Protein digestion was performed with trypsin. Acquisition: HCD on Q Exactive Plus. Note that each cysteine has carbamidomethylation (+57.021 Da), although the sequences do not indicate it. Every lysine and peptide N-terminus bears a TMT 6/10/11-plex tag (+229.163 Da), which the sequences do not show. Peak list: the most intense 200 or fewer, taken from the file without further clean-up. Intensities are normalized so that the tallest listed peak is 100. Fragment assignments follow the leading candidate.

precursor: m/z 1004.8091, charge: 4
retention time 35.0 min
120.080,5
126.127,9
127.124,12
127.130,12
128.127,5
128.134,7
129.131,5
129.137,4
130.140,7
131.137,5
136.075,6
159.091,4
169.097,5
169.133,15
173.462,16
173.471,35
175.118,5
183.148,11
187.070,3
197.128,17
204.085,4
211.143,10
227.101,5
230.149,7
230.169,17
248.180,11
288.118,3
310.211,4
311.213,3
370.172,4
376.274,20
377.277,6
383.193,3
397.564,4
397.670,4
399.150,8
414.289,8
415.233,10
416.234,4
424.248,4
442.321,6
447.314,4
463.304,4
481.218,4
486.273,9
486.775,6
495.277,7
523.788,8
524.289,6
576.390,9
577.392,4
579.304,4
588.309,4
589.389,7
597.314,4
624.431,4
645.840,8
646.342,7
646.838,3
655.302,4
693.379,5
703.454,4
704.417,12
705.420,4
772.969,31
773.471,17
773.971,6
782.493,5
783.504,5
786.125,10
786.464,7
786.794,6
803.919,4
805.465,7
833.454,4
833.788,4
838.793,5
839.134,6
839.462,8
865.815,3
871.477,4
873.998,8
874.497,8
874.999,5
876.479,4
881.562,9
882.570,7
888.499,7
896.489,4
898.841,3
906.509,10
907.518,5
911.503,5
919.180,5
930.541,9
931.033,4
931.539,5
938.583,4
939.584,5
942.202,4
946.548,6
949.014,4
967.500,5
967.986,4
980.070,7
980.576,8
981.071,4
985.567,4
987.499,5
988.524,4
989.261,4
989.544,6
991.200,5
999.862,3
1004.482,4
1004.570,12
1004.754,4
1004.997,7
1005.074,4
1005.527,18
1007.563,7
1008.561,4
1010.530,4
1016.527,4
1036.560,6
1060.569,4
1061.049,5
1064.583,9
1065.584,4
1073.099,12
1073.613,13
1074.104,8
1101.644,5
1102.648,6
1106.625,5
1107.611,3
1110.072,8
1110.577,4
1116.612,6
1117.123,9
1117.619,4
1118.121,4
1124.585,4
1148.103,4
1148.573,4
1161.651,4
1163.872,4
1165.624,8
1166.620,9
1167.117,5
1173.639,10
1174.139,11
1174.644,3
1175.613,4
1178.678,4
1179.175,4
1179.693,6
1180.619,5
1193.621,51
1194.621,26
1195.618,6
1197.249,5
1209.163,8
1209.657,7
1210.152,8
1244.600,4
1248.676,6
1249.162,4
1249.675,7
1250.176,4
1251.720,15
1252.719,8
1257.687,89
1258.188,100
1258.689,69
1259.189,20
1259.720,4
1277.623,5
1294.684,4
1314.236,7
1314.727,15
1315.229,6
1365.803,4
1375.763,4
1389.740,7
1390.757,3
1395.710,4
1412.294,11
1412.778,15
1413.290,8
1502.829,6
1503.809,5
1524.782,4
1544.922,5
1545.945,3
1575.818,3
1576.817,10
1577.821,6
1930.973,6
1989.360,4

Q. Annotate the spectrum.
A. y1 at 376.274; y2 at 463.304; y3 at 576.390; y8 at 1178.678; y11 at 1544.922; y11^2+ at 772.969; y13^2+ at 873.998; y14^2+ at 930.541; y15^2+ at 980.070; y17^2+ at 1073.099; y18^2+ at 1116.612; y19^2+ at 1173.639; y20^2+ at 1209.163; y21^2+ at 1257.687; y21^3+ at 838.793; y22^2+ at 1314.236; y22^3+ at 876.479; y24^2+ at 1412.294; b2 at 442.321; b3 at 589.389; b4 at 704.417; b5 at 805.465; b6 at 906.509; b7 at 1007.563; b8 at 1064.583; b9 at 1193.621; b11 at 1389.740; b12 at 1502.829; y8-17 at 1161.651; y18-18^2+ at 1107.611; y21-18^2+ at 1248.676; y21-17^2+ at 1249.162; b6-18 at 888.499; b7-18 at 989.544; b9-18 at 1175.613; a9 at 1165.624; int. PA at 169.097; int. PV-28 at 169.133; int. LP-28 at 183.148; int. GE at 187.070; int. PV at 197.128; int. LP at 211.143; int. EP at 227.101; int. TGE at 288.118; int. PVL at 310.211; int. PANS at 370.172; int. GEPV at 383.193; immonium F at 120.080; whole tag at 230.169; tag reporter at 126.127; tag reporter at 127.124; tag reporter at 127.130; tag reporter at 128.127; tag reporter at 128.134; tag reporter at 129.131; tag reporter at 129.137; tag reporter at 130.140; tag reporter at 131.137; y1 isotope at 377.277; y3 isotope at 577.392; b4 isotope at 705.420; y11^2+ isotope at 773.471; y11^2+ 2nd isotope at 773.971; y21^3+ isotope at 839.134; y21^3+ 2nd isotope at 839.462; y13^2+ isotope at 874.497; y13^2+ 2nd isotope at 874.999; b6 isotope at 907.518; y15^2+ isotope at 980.576; y15^2+ 2nd isotope at 981.071; b7 isotope at 1008.561; b8 isotope at 1065.584; y18^2+ isotope at 1117.123; y18^2+ 2nd isotope at 1117.619; y18^2+ 3rd isotope at 1118.121; a9 isotope at 1166.620; y19^2+ isotope at 1174.139; y19^2+ 2nd isotope at 1174.644; b9 isotope at 1194.621; b9 2nd isotope at 1195.618; y20^2+ isotope at 1209.657; y20^2+ 2nd isotope at 1210.152; y21^2+ isotope at 1258.188; y21^2+ 2nd isotope at 1258.689; y21^2+ 3rd isotope at 1259.189; y22^2+ isotope at 1314.727; y22^2+ 2nd isotope at 1315.229

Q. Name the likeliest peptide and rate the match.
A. VLFDTTTGEPVLPANSGEVISDIRPIFNLDLSK [90%]

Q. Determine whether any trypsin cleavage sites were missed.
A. The peptide contains none.